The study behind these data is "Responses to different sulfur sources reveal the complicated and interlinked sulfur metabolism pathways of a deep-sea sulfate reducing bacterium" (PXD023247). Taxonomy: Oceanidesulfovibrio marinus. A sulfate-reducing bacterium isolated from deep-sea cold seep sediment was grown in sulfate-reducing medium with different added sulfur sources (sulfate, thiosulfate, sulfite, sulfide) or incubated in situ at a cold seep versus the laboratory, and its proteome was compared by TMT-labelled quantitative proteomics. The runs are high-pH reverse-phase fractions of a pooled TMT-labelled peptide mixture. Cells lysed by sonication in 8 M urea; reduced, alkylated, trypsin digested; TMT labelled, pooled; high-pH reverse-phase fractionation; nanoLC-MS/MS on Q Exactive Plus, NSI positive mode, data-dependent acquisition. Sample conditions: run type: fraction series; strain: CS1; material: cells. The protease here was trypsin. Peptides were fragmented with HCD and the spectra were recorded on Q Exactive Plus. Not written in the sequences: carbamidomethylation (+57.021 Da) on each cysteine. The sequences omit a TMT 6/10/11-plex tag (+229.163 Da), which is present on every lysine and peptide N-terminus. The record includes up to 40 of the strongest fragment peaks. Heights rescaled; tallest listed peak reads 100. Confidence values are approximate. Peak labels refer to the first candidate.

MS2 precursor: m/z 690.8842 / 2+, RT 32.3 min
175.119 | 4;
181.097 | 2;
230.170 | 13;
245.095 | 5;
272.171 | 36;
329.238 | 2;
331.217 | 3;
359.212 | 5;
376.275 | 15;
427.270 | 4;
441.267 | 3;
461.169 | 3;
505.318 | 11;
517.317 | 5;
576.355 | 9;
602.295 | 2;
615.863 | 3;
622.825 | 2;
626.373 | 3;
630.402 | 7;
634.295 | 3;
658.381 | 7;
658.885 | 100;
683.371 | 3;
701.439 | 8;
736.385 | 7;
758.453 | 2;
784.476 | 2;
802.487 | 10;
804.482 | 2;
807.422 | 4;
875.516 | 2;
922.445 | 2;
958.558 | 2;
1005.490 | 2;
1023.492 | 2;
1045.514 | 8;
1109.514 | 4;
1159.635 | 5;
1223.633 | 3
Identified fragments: whole tag = 230.170, a1 = 331.217, b1 = 359.212, y1 = 376.275, y2 = 505.318, b4-CH4SO = 626.373, precursor-CH4SO++ = 658.885, y4 = 804.482, y5 = 875.516, y6-CH4SO = 958.558, b6 = 1005.490
Peptide: EM(ox)AIWEK
Reliability: probable
Theoretical neutral mass: 1379.7525 Da
Backbone bonds with an ion: 5 of 6
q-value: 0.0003
Order taken from the database: I4-W5